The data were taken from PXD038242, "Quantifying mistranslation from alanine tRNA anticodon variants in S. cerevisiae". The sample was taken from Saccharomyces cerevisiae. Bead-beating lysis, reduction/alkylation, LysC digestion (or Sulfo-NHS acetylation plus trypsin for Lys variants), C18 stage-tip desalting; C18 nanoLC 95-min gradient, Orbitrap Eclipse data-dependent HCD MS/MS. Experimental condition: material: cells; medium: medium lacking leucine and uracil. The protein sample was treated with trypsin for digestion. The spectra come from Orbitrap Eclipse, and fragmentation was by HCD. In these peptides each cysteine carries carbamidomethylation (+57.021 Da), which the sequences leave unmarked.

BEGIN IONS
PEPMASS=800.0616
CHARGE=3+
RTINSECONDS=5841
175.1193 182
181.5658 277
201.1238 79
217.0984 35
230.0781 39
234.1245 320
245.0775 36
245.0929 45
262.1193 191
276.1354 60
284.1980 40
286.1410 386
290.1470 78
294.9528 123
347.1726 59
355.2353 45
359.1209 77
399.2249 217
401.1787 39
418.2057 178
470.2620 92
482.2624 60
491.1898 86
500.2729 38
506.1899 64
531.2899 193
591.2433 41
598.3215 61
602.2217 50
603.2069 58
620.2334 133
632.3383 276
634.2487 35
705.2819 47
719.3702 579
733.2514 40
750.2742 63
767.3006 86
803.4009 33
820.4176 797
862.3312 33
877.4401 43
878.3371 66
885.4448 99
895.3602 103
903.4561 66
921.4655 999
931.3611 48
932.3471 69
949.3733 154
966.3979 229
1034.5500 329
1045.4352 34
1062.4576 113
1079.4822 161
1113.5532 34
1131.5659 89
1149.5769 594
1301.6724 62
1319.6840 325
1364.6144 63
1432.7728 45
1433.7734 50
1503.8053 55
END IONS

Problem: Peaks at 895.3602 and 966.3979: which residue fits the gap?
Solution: The gap equals 71.0377 and corresponds to alanine (A), which has a residue mass of 71.0371.

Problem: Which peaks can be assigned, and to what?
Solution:
  175.1193 y1+
  230.0781 internal ND
  234.1245 a2+
  245.0775 internal DE
  245.0929 b2-NH3+
  262.1193 b2+
  276.1354 internal FQ
  284.1980 internal IK(ac)
  286.1410 internal K(ac)D
  290.1470 y2+
  347.1726 internal FQA
  355.2353 internal AIK(ac)
  359.1209 internal NDE
  399.2249 internal IK(ac)D
  401.1787 y3-NH3+
  418.2057 y3+
  470.2620 internal AIK(ac)D
  491.1898 b4+
  500.2729 internal K(ac)DLT
  506.1899 internal FNDE
  531.2899 y4+
  602.2217 b5-H2O+
  603.2069 b5-NH3+
  620.2334 b5+
  632.3383 y5+
  719.3702 y6+
  750.2742 b6-NH3+
  767.3006 b6+
  820.4176 y7+
  878.3371 b7-NH3+
  895.3602 b7+
  903.4561 y8-H2O+
  921.4655 y8+
  949.3733 b8-NH3+
  966.3979 b8+
  1034.5500 y9+
  1062.4576 b9-NH3+
  1079.4822 b9+
  1131.5659 y10-H2O+
  1149.5769 y10+
  1301.6724 y11-H2O+
  1319.6840 y11+
  1364.6144 b11+
  1432.7728 y12+
  1433.7734 y12+ iso1
  1503.8053 y13+

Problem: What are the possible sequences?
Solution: NFNDEFQAIK(ac)DLTTSTLQDR
Posterior probability: 99%
Alternative assignments: none close